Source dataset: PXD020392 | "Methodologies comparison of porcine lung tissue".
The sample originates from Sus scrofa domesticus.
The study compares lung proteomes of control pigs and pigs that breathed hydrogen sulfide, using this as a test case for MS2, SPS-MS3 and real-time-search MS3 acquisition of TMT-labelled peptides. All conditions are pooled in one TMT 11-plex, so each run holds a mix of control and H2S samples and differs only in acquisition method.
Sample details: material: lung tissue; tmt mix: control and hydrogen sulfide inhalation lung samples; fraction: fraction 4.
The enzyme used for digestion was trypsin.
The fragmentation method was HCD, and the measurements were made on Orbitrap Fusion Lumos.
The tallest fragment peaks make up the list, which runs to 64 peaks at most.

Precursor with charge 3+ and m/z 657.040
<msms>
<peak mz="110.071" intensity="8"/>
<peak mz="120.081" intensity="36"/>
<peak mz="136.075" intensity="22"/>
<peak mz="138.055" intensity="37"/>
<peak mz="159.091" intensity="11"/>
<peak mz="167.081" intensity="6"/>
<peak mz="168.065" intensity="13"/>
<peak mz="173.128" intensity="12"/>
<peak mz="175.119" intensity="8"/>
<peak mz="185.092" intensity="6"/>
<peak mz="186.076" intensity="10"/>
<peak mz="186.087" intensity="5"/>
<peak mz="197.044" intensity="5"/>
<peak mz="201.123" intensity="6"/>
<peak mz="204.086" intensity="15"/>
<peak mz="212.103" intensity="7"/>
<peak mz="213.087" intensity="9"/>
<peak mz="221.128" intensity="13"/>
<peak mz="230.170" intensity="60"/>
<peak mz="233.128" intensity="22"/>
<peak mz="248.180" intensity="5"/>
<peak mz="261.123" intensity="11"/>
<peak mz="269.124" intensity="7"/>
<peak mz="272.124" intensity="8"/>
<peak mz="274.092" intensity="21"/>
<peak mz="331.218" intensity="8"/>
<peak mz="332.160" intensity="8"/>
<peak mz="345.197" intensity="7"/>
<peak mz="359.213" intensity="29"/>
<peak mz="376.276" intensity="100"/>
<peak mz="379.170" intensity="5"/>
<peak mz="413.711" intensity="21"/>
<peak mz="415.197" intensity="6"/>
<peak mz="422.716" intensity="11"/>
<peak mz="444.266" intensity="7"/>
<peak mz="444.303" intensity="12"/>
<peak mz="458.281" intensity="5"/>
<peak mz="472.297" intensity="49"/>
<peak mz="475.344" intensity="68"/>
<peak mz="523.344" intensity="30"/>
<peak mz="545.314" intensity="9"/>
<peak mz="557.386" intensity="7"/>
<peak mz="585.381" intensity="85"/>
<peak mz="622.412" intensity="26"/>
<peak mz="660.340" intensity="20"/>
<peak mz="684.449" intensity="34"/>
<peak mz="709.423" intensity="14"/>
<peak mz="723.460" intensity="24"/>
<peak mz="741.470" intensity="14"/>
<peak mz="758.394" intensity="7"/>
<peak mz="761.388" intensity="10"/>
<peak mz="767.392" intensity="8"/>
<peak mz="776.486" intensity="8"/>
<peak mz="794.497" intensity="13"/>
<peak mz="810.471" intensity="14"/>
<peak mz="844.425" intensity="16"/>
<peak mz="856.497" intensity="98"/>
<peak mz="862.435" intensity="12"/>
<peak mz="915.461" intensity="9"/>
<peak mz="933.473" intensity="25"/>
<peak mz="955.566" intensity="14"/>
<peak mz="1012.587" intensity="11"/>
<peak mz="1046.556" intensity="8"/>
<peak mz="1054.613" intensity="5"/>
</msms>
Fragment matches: 376.28 y1, 523.34 y2, 709.42 y3, 810.47 y4, 345.20 b1, 444.27 b2, 545.31 b3, 660.34 b4, 761.39 b5, 862.44 b6, 933.47 b7, 1046.56 b8, 844.43 b6-H2O, 915.46 b7-H2O, 120.08 immonium F, 159.09 immonium W, 230.17 cleaved tag
Best candidate: (+229.16)-DVTDTTALITWFK(+229.16) (prob. 0.99)
Mods: a TMT 6/10/11-plex tag on the N-terminus and a TMT 6/10/11-plex tag on K13 | Theoretical neutral mass: 1968.0974 Da | Explained intensity: 32% | Backbone bonds with an ion: 12 of 12 | Neutral mass: 1968.098 Da | Residues the ladder does not order: none